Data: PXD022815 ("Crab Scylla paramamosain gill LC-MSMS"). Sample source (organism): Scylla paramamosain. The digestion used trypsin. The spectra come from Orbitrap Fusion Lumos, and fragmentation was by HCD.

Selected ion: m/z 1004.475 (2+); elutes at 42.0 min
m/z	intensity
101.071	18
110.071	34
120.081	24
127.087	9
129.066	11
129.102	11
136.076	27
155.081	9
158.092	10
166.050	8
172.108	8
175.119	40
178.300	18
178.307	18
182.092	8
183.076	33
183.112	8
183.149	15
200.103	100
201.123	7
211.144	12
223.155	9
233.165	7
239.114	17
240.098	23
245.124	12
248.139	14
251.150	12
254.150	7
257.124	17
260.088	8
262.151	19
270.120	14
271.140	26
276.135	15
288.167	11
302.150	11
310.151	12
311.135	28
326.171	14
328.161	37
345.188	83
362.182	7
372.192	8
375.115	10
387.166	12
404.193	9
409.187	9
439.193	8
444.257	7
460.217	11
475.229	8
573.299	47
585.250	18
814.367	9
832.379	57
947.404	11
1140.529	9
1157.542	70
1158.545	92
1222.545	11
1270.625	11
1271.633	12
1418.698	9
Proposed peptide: none found